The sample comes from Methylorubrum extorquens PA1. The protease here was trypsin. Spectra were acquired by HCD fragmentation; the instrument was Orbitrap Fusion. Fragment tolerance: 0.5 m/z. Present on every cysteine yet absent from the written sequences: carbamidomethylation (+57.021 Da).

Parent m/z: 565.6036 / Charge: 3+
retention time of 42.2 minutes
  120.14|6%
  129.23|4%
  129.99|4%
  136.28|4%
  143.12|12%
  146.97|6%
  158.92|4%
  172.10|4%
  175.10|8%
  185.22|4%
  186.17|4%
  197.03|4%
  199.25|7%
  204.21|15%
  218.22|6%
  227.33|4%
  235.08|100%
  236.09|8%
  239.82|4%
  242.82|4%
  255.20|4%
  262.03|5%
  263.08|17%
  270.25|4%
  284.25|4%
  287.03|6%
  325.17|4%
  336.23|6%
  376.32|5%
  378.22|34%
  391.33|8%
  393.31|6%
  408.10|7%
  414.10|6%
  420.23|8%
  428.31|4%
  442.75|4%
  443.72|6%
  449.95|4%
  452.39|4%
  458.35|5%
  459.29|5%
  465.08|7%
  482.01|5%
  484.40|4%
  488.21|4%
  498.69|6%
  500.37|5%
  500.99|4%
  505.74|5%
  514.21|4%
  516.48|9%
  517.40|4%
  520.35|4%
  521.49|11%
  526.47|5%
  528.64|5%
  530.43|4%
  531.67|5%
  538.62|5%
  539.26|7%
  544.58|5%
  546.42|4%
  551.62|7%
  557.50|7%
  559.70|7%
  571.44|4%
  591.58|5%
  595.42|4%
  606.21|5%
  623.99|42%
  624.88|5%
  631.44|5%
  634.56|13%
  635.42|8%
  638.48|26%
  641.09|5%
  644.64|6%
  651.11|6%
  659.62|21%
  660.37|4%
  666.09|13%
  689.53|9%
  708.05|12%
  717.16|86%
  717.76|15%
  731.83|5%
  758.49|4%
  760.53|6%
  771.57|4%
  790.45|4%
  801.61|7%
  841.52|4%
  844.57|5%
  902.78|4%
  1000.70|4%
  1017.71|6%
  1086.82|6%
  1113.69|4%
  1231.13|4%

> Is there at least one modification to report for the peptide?
None.

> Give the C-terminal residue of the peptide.
K, that is, lysine.

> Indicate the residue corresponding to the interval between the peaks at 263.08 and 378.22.
The gap amounts to 115.14; the matching residue is aspartate (D) at residue mass 115.03.

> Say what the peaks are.
- 204.21: y2
- 516.48: y9^2
- 623.99: y12^2
- 659.62: y13^2
- 717.16: y14^2
- 790.45: y15^2
- 263.08: b2
- 378.22: b3
- 391.33: y11-18^3
- 708.05: y14-18^2
- 521.49: y15-18^3
- 235.08: a2
- 120.14: immonium F

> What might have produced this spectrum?
DFDAGSARQESDLVGK (99%)

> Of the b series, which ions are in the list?
b2 and b3.